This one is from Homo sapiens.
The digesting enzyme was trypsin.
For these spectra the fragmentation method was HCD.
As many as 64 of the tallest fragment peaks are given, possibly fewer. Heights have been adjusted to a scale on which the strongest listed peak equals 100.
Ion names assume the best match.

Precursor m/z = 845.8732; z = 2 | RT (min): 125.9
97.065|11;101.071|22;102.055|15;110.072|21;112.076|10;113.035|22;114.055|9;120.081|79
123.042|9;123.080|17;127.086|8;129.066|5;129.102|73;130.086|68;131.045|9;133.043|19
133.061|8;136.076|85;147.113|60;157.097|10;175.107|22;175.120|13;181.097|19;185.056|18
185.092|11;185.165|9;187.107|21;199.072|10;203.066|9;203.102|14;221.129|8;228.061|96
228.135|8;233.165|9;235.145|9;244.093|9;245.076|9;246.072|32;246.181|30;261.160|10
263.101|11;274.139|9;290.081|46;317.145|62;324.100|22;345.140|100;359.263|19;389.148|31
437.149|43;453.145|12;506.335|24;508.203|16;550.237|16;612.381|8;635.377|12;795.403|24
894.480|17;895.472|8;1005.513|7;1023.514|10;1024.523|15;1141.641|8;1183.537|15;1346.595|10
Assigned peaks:
mz,ion
102.055,imm(E)
120.081,imm(F)
129.102,y1-18
130.086,y1-17
131.045,b1
133.043,imm(C(cam))
136.076,imm(Y)
147.113,y1
228.061,b2-18
233.165,FL-28 internal
246.072,b2
246.181,y2
261.160,FL internal
290.081,C[+57.0215]E internal
317.145,a3
324.100,YC[+57.0215] internal
345.140,b3
359.263,y3
389.148,C[+57.0215]EV internal
437.149,C[+57.0215]EF internal
453.145,YC[+57.0215]E internal
506.335,y4
508.203,b4
550.237,C[+57.0215]EFL internal
635.377,y5
795.403,y6
894.480,y7
1005.513,y8-18
1023.514,y8
1183.537,y9
1346.595,y10
Match: [+43.0058]-SDVYC[+57.0215]EVC[+57.0215]EFLVK (confident)
Modified residues: carbamylation on the N-terminus, carbamidomethylation on C5 and carbamidomethylation on C8 | Elemental formula: C73H111N17O25S2 | Monoisotopic mass: 1689.7378 Da | Matched intensity: 73% | Cleavages seen: 12 of 12 | Protein match: Prosaposin (PSAP, P07602) | Location: 311-323 | Neutral mass: 1689.732 Da | Order not shown by the fragments: none